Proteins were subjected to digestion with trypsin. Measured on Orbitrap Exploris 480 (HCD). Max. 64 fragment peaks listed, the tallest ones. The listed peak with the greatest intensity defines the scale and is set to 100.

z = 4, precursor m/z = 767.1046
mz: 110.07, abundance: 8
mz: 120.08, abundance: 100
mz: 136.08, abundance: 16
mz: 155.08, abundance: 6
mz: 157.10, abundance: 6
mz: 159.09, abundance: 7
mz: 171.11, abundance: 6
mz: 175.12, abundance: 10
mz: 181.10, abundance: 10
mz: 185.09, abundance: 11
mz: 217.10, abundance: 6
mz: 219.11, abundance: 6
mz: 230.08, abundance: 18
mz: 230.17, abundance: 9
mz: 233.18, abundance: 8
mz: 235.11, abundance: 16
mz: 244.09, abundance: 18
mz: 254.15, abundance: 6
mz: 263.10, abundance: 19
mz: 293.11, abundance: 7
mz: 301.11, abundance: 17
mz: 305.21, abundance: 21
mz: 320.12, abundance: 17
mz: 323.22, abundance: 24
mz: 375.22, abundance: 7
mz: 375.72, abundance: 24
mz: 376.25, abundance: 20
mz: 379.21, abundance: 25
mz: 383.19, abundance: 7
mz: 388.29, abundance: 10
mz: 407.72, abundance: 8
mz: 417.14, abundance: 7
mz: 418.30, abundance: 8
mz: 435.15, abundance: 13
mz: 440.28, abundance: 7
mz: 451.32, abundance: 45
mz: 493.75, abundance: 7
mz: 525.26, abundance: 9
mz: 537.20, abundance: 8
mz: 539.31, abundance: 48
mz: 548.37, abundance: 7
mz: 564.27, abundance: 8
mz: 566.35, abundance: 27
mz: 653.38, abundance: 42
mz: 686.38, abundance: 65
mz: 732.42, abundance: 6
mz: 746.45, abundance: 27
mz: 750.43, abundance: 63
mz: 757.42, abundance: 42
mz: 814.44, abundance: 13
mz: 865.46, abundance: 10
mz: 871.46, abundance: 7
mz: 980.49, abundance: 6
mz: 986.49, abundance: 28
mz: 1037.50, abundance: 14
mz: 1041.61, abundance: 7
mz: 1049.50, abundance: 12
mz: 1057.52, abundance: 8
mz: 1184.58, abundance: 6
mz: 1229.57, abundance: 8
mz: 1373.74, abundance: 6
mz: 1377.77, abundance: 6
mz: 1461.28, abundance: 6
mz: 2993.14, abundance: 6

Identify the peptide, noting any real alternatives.
(+304.21)-AYFAGGDAGDAFDGFDFGDDPSDK(+304.21), confident

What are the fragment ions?
120.08,Imm-F
686.38,b3
750.43,y4
539.31,b2
451.32,y1
757.42,b4
653.38,y3
986.49,b7
566.35,y2
375.72,y4^2
305.21,tag ion
376.25,b1
263.10,int. FD
244.09,int. GDA
230.08,int. GGD
301.11,int. AGGD
320.12,int. FDG
235.11,int. FD-CO
136.08,Imm-Y
1037.50,y7
814.44,b5
435.15,int. DGFD
185.09,int. PS
865.46,y5
1229.57,b10
1057.52,b8
871.46,b6
732.42,y4-H2O
1184.58,y8
219.11,int. FA
157.10,int. PS-CO
980.49,y6